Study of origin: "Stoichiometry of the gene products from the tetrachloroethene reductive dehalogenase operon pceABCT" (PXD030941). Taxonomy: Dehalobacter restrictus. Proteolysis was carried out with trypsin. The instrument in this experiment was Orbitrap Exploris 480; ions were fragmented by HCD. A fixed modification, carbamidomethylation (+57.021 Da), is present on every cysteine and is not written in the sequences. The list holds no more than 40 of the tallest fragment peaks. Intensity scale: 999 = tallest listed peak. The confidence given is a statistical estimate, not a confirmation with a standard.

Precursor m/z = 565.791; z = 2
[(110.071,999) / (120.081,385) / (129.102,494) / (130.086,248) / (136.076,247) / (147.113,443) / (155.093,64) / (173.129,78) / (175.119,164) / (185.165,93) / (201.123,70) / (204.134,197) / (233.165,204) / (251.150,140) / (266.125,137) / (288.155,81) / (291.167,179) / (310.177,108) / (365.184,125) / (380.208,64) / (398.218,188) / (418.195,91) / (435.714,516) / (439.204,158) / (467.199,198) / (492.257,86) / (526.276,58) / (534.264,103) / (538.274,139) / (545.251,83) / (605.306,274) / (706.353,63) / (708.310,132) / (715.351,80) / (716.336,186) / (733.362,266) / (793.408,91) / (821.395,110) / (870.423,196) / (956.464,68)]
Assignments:
y1 +K	147.113
y2 +G	204.134
y3 +S	291.167
y5 +GW	534.264
y6 +A	605.306
y7 +Q	733.362
y8 +H	870.423
y8^2	435.714
y9^2 +L	492.257
b3 +FLH	398.218
b4 +Q	526.276
y1-H2O	129.102
y1-NH3	130.086
y7-H2O	715.351
y7-NH3	716.336
b3-H2O	380.208
a2	233.165
internal LH	251.150
internal HQ	266.125
Imm-H	110.071
Imm-F	120.081
Proposed peptide: FLHQAGWSGK
Certainty: very high, 99%
Mods: none
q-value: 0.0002
Measured neutral mass: 1129.567 Da
Specificity: one end was not made by the enzyme
Order taken from the database: G6-W7